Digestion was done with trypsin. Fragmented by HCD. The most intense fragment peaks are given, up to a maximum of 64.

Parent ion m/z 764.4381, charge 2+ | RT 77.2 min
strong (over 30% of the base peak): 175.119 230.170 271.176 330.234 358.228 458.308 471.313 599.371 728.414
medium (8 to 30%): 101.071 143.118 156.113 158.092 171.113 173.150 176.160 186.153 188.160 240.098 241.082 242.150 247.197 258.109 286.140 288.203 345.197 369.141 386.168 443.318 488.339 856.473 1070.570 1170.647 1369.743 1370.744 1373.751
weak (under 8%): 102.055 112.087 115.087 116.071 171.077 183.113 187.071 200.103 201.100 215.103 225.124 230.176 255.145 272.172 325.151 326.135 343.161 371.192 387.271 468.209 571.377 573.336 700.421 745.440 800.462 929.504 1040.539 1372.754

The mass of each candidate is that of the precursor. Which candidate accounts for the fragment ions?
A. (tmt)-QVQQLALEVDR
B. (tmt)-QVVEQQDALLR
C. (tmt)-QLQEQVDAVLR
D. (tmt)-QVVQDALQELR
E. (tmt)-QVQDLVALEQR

Candidate C: (tmt)-QLQEQVDAVLR.

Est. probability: 99%
Assignments:
101.071 immonium Q
102.055 immonium E
112.087 immonium R-NH3
143.118 internal-AV-CO
158.092 y_1-NH3
171.113 internal-AV
175.119 y_1
187.071 internal-DA
215.103 internal-VD
230.170 cleaved tag
240.098 internal-QE-H2O
242.150 internal-LQ
258.109 internal-QE
271.176 y_2-NH3
286.140 internal-VDA
288.203 y_2
330.234 a_1
343.161 internal-QVD
358.228 b_1
371.192 internal-LQE
386.168 internal-QEQ
387.271 y_3
443.318 a_2
458.308 y_4
471.313 b_2
571.377 a_3
573.336 y_5
599.371 b_3
700.421 a_4
728.414 b_4
800.462 y_7
856.473 b_5
929.504 y_8
1040.539 y_9-NH3
1070.570 b_7
1170.647 y_10